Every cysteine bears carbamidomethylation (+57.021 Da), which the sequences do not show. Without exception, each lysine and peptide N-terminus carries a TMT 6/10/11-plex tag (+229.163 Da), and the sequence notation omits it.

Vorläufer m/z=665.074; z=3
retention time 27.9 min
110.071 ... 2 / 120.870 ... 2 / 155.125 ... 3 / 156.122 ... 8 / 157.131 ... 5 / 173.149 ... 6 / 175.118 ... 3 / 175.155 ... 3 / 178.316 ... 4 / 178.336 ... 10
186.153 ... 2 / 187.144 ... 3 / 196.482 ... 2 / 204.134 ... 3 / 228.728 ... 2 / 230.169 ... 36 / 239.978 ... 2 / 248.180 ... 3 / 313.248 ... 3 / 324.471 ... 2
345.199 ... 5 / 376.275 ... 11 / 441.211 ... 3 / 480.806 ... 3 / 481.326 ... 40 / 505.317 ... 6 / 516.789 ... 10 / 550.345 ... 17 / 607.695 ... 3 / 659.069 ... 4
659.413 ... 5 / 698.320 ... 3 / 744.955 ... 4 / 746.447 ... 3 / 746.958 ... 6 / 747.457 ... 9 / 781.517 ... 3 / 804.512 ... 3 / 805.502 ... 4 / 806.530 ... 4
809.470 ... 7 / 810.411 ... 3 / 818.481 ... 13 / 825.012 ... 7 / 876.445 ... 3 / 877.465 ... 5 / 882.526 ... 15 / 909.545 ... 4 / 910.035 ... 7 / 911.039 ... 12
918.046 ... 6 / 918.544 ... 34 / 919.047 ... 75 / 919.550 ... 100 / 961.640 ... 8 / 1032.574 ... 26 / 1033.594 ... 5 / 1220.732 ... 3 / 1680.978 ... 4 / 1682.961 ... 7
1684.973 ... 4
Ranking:
- DKASGDVKEK (0.98)
Molecular formula: C76[13C]16H157N17[15N]4O26
Theoretical neutral mass: 1992.2027 Da
Backbone bonds with an ion: 5 of 9
Protein: Treacle protein (TCOF1, Q13428)
Residues: 1393-1402
Residues whose order the peaks leave open: K2-A3, S4-D6, V7-K8
Peak labels: 376.275 -> y1 +K; 505.317 -> y2 +E; 961.640 -> y4 +VK; 481.326 -> y4^2+; 1220.732 -> y7 +SGD; 825.012 -> y9^2+ +KA; 550.345 -> y9^3+; 345.199 -> b1 +D; 1032.574 -> b6; 516.789 -> b6^2+; 744.955 -> b8^2+ +VK; 809.470 -> b9^2+ +E; 659.069 -> precursor-H2O^3+; 230.169 -> tag ion

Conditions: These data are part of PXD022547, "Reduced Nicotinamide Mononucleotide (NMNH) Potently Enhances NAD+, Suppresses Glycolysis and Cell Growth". Species: Homo sapiens. Experimental condition: material: cultured cells. The protease here was trypsin. These are HCD spectra acquired on Orbitrap Fusion Lumos.